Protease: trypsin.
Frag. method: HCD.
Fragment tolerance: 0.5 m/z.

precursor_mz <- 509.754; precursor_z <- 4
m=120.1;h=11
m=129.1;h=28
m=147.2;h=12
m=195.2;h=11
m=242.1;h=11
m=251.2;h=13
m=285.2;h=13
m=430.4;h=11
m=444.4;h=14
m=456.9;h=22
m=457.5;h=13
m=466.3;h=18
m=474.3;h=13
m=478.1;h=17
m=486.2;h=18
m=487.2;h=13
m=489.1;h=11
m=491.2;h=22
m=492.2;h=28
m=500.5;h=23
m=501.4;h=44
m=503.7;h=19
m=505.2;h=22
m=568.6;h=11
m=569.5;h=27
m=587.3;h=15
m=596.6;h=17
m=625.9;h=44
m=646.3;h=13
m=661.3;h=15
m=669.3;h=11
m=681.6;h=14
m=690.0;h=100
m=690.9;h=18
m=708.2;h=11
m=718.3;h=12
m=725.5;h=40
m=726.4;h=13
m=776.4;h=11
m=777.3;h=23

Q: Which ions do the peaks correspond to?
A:
m/z 690.0: y13(2+)
m/z 625.9: y11(2+)
m/z 725.5: y14(2+)
m/z 492.2: y4
m/z 129.1: y1-H2O
m/z 486.2: b4
m/z 587.3: b5
m/z 661.3: y12(2+)
m/z 147.2: y1
m/z 120.1: immonium F
m/z 242.1: b2

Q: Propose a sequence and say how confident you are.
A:
1. KLPFTAGANGEQKDSDTEK (99%)

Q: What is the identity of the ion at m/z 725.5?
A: The annotation at m/z 725.5 is y14(2+), which stands for the last 14 residues (AGANGEQKDSDTEK), charge 2+.

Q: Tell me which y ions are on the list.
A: y1, y4, y11, y12, y13 and y14.